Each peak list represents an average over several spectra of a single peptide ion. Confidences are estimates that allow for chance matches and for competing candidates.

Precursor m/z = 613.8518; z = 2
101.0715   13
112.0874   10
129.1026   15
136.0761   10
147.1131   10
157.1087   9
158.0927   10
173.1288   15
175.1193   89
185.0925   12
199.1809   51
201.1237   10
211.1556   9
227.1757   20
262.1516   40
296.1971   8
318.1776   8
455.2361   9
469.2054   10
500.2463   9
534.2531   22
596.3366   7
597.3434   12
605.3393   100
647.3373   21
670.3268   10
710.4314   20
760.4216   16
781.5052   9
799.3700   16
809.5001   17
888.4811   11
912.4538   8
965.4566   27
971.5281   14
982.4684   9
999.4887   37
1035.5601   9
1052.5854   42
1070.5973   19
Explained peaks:
  101.0715 Imm-Q
  112.0874 Imm-R-NH3
  157.1087 y1-H2O
  158.0927 y1-NH3
  175.1193 y1
  199.1809 int. LL-CO
  227.1757 int. LL
  500.2463 y4-NH3
  597.3434 b6
  605.3393 precursor-NH3++
  710.4314 b7
  781.5052 a8
  809.5001 b8
  971.5281 y9
  1035.5601 b10-NH3
  1052.5854 b10
  1070.5973 y10
Candidates, best first:
1) RVNGGLLVQDR (0.99)
Chemical formula: C51H91N19O16
Monoisotopic mass: 1225.6891 Da
Matched intensity: 57%
From protein: Bifunctional purine biosynthesis protein PurH (purH, P15639)
Order taken from the database: N3-L6, Q9-D10

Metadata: The sample analysed here came from Escherichia coli. These are HCD spectra.